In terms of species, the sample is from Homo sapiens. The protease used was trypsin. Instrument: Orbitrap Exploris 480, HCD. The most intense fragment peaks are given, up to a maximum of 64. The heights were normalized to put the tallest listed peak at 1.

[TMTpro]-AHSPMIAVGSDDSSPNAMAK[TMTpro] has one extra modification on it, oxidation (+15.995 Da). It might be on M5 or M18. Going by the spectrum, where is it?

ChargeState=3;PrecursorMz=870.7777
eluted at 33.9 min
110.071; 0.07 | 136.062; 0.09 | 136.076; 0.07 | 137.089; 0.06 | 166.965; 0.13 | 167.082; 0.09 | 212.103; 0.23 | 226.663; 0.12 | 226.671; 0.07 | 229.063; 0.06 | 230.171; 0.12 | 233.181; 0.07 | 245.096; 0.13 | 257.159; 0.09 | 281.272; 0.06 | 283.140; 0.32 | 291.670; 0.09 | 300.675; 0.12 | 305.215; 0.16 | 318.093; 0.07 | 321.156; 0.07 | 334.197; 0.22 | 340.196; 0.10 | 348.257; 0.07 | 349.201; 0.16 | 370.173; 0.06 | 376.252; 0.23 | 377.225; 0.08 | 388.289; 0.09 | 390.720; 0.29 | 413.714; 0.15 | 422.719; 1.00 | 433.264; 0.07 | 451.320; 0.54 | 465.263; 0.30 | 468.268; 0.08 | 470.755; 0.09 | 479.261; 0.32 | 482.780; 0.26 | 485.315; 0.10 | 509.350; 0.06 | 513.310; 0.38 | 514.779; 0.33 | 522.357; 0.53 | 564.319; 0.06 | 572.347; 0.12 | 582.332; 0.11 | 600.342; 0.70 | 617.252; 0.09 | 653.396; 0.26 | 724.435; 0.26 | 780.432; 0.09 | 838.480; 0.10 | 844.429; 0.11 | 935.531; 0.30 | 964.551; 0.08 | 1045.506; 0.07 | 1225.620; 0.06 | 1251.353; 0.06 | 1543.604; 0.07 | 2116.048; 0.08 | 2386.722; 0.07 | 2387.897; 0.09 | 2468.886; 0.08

The peptide is [TMTpro]-AHSPM[Oxidation]IAVGSDDSSPNAMAK[TMTpro], with the modification on M5. The ion evidence from b5²⁺ at 422.719, b6²⁺ at 479.261 and b7²⁺ at 514.779 matches a modified M5 and not a modification on M18.

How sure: very strong, 99%
Peak labels: 422.719 b5²⁺; 600.342 b3; 451.320 y1; 522.357 y2; 513.310 b2; 514.779 b7²⁺; 283.140 internal PNA; 479.261 b6²⁺; 935.531 y6; 724.435 y4; 653.396 y3; 212.103 internal PN; 376.252 b1; 349.201 b4²⁺; 305.215 intact tag; 413.714 b5-H2O²⁺; 245.096 internal PM[Oxidation]; 300.675 b3²⁺; 572.347 a3; 582.332 b3-H2O; 844.429 b5; 838.480 y5; 340.196 b4-H2O²⁺; 485.315 a2; 257.159 b2²⁺; 780.432 b5-CH4SO; 291.670 b3-H2O²⁺; 964.551 b7-CH4SO; 468.268 y6²⁺; 110.071 imm H; 348.257 a1; 318.093 internal SDD; 564.319 b8²⁺; 370.173 internal SPNA